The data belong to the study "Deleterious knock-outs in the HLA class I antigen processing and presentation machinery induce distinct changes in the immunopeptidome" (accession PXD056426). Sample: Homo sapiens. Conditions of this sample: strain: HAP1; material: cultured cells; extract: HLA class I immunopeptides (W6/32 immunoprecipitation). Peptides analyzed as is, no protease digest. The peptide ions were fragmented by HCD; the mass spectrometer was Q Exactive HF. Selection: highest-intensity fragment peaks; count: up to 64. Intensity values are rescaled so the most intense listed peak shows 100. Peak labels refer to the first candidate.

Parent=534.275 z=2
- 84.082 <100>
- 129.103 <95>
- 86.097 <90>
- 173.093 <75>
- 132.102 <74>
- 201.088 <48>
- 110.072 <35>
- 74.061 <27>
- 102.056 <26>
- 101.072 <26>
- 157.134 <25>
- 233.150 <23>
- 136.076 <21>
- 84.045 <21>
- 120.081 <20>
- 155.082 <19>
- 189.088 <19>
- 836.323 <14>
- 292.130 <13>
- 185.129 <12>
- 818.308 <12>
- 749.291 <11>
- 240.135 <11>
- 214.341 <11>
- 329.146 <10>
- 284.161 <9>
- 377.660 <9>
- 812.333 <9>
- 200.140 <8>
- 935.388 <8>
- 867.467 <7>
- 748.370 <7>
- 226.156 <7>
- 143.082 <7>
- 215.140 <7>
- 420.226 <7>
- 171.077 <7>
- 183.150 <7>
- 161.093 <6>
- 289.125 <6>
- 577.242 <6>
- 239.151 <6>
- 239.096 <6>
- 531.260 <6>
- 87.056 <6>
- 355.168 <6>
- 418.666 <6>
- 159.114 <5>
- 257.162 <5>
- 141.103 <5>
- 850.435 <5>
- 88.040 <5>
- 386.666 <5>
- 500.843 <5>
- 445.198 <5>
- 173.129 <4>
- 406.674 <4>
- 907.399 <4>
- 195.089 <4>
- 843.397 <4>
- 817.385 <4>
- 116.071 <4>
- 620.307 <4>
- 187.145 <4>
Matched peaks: [(74.061, "immonium T"), (84.045, "immonium E-H2O"), (84.082, "immonium K-NH3"), (86.097, "immonium L/I"), (101.072, "immonium Q"), (102.056, "immonium E"), (132.102, "y(1)"), (136.076, "immonium Y"), (173.093, "a(2)"), (201.088, "b(2)"), (215.140, "y(2)-H2O"), (233.150, "y(2)"), (329.146, "b(3)"), (420.226, "int. QKY"), (620.307, "b(5)"), (748.370, "b(6)"), (817.385, "b(7)-H2O"), (850.435, "y(7)-NH3"), (867.467, "y(7)")]
Assignment: AEQKYQSTL, probability 99%
Mods: none
Molecular formula: C46H74N12O17
Theoretical neutral mass: 1066.5295 Da
Intensity explained: 55%
Backbone bonds with an ion: 6 of 8
Organism: Homo sapiens
Order taken from the database: A1-E2, K4-Y5